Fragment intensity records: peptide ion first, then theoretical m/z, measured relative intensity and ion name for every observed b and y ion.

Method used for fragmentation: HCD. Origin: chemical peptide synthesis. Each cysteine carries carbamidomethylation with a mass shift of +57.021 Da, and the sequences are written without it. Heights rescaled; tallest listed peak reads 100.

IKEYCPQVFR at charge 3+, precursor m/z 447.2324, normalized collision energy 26
#1 <175.119, 12> = y1
#2 <242.186, 10> = b2
#3 <322.187, 43> = y2
#4 <323.687, 73> = y5 2+
#5 <347.665, 10> = b5 2+
#6 <371.229, 10> = b3
#7 <396.191, 3> = b6 2+
#8 <403.703, 11> = y6 2+
#9 <421.256, 83> = y3
#10 <460.221, 4> = b7 2+
#11 <534.292, 11> = b4
#12 <549.314, 32> = y4
#13 <613.803, 36> = y9 2+
#14 <646.367, 100> = y5
#15 <694.323, 28> = b5
#16 <791.376, 2> = b6
#17 <806.398, 6> = y6
#18 <919.434, 6> = b7
#19 <969.461, 4> = y7
#20 <1098.504, 3> = y8

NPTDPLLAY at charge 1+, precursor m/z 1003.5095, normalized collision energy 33
#1 <182.081, 7> = y1
#2 <212.103, 40> = b2
#3 <253.118, 7> = y2
#4 <313.151, 12> = b3
#5 <366.202, 13> = y3
#6 <428.178, 100> = b4
#7 <525.230, 25> = b5
#8 <576.339, 69> = y5
#9 <638.314, 46> = b6
#10 <751.398, 53> = b7
#11 <822.436, 31> = b8
#12 <889.467, 7> = y8

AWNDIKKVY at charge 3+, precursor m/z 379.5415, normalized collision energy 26
#1 <182.081, 100> = y1
#2 <258.124, 43> = b2
#3 <281.150, 24> = y2
#4 <325.715, 70> = y5 2+
#5 <383.229, 13> = y6 2+
#6 <409.245, 38> = y3
#7 <440.250, 99> = y7 2+
#8 <533.290, 98> = y8 2+
#9 <537.340, 56> = y4
#10 <650.424, 25> = y5
#11 <765.451, 33> = y6
#12 <879.493, 37> = y7

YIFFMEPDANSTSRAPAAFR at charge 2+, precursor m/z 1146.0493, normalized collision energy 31
#1 <175.119, 19> = y1
#2 <277.155, 18> = b2
#3 <424.223, 11> = b3
#4 <561.314, 10> = y5
#5 <571.292, 6> = b4
#6 <624.826, 100> = y12 2+
#7 <632.352, 9> = y6
#8 <702.332, 2> = b5
#9 <730.866, 52> = y14 2+
#10 <795.387, 4> = y15 2+
#11 <831.375, 6> = b6
#12 <934.441, 2> = y17 2+
#13 <1007.976, 5> = y18 2+
#14 <1043.454, 1> = b8
#15 <1248.644, 10> = y12
#16 <1460.724, 2> = y14

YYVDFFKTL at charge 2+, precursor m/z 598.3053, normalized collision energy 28
#1 <132.102, 8> = y1
#2 <233.150, 18> = y2
#3 <327.134, 100> = b2
#4 <361.245, 28> = y3
#5 <426.202, 5> = b3
#6 <435.242, 2> = y7 2+
#7 <508.313, 17> = y4
#8 <516.774, 2> = y8 2+
#9 <532.758, 1> = b8 2+
#10 <541.229, 7> = b4
#11 <655.381, 21> = y5
#12 <688.298, 4> = b5
#13 <770.408, 52> = y6
#14 <835.366, 3> = b6
#15 <869.477, 87> = y7
#16 <963.461, 2> = b7
#17 <1032.540, 19> = y8
#18 <1064.509, 6> = b8

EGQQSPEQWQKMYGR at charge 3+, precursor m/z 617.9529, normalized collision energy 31
#1 <175.119, 5> = y1
#2 <187.071, 2> = b2
#3 <232.140, 7> = y2
#4 <315.130, 6> = b3
#5 <327.673, 3> = y5 2+
#6 <395.204, 12> = y3
#7 <443.188, 3> = b4
#8 <484.742, 6> = y7 2+
#9 <526.244, 17> = y4
#10 <530.221, 2> = b5
#11 <548.771, 10> = y8 2+
#12 <613.293, 10> = y9 2+
#13 <654.339, 15> = y5
#14 <661.819, 100> = y10 2+
#15 <705.335, 66> = y11 2+
#16 <769.364, 9> = y12 2+
#17 <782.398, 12> = y6
#18 <861.904, 1> = y14 2+
#19 <968.477, 14> = y7
#20 <1096.536, 7> = y8
#21 <1225.578, 2> = y9
#22 <1322.631, 2> = y10

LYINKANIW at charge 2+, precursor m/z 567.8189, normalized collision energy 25
#1 <205.097, 49> = y1
#2 <277.155, 61> = b2
#3 <318.181, 9> = y2
#4 <390.239, 5> = b3
#5 <409.232, 6> = b7 2+
#6 <429.745, 6> = y7 2+
#7 <465.774, 3> = b8 2+
#8 <503.261, 2> = y4
#9 <504.282, 2> = b4
#10 <511.277, 4> = y8 2+
#11 <631.356, 8> = y5
#12 <632.377, 4> = b5
#13 <703.414, 4> = b6
#14 <745.399, 38> = y6
#15 <817.457, 33> = b7
#16 <858.483, 100> = y7
#17 <930.541, 48> = b8
#18 <1021.547, 17> = y8